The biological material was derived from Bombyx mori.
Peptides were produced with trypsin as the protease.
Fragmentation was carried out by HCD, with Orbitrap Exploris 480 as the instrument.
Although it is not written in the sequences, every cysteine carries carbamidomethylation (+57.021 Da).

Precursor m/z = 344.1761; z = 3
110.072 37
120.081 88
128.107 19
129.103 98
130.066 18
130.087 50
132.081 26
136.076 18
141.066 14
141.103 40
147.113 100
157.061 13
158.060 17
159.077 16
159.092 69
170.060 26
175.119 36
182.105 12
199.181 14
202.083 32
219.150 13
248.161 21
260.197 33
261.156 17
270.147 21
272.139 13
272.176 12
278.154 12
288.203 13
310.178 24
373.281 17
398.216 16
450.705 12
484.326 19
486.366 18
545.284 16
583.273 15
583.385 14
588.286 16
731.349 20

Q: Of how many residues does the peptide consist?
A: 8 residues long.

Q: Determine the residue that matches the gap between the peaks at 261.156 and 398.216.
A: Spacing 137.060 -> histidine (H), residue mass 137.059.

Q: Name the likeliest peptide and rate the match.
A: LWGEFHNK
Confidence in the match: almost certain, 99%

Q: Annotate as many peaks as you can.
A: 110.072: H immonium, 120.081: F immonium, 129.103: y(1)-H2O, 130.087: y(1)-NH3, 147.113: y(1), 159.092: W immonium, 261.156: y(2), 272.176: a(2), 398.216: y(3), 450.705: y(7)-NH3++, 545.284: y(4), 731.349: y(6)

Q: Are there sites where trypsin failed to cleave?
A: There are none.

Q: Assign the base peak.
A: The peak at m/z 147.113 comes from y(1), that is, the last residue (K), charge 1+.